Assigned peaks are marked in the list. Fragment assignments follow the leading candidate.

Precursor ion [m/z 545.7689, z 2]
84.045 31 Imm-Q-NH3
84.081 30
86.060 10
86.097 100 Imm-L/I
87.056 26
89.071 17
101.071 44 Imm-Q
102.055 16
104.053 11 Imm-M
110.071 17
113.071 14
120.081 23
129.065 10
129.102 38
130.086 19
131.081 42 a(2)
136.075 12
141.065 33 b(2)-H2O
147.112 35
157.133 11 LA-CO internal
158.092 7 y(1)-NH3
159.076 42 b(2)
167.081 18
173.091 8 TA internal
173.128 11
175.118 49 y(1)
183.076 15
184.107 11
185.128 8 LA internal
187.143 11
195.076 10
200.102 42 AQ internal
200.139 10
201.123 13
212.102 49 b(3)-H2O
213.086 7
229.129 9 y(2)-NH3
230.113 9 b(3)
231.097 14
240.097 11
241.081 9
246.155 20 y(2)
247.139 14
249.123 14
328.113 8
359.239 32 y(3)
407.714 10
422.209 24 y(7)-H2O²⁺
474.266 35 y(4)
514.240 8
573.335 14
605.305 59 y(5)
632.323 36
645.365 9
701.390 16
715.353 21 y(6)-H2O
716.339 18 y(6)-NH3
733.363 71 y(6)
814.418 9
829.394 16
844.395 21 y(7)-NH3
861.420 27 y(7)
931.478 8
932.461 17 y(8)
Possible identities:
1. GTAQQMDLAR (99%)
Mods: none; Calculated monoisotopic mass: 1089.5237 Da; Share of listed intensity explained: 60%; Backbone bonds with an ion: 8 of 9; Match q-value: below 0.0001; Species: Sparus aurata; Measured neutral mass: 1089.523 Da

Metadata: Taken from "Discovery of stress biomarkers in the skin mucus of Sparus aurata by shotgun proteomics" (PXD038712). Material from Sparus aurata was analysed. enzyme=trypsin. MS instrument: Q Exactive.